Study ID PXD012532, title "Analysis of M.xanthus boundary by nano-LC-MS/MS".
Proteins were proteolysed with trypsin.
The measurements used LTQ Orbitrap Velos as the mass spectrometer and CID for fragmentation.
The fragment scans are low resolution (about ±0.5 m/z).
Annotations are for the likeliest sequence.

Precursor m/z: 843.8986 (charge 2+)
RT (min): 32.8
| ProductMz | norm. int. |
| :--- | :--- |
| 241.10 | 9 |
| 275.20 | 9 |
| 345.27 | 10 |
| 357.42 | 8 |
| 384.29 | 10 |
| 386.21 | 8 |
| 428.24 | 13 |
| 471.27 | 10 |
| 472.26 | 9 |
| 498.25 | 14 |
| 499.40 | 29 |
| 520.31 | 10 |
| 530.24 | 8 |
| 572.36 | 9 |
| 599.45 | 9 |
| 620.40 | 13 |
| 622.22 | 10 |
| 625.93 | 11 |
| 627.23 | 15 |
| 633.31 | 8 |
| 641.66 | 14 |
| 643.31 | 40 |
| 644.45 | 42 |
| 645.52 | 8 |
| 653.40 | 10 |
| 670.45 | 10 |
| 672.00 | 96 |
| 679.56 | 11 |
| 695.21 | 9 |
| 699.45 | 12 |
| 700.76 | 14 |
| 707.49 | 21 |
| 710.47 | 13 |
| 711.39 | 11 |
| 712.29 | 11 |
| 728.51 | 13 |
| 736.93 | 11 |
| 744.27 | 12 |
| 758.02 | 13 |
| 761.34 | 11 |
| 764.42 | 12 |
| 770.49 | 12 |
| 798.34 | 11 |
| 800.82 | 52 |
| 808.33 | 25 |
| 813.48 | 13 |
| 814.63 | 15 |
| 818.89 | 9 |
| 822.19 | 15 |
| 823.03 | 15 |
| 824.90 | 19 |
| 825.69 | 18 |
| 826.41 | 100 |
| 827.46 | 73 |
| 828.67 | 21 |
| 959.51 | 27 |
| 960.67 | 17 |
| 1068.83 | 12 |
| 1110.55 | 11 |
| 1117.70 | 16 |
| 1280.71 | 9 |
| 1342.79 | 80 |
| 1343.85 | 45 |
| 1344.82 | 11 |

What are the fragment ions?
275.20 -> y(2) +QK, 620.40 -> y(5) +TED, 959.51 -> y(8) +NPQ, 1117.70 -> y(10) +SA, 1342.79 -> y(13) +PGA, 672.00 -> y(13)++, 707.49 -> y(14)++ +A, 758.02 -> y(15)++ +T, 345.27 -> b(4), 499.40 -> b(6) +PG, 728.51 -> b(9) +ASA, 710.47 -> b(9)-H2O, 1280.71 -> b(14)-NH3, 960.67 -> y(8) iso1, 1343.85 -> y(13) iso1

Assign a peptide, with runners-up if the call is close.
TATAPGASANPQTEDQK
How sure: 98%
Other candidates: nothing close

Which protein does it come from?
Peptidyl-prolyl cis-trans isomerase (MXAN_7110, Q1CWK0), residues 29 to 45.

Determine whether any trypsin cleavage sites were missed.
None.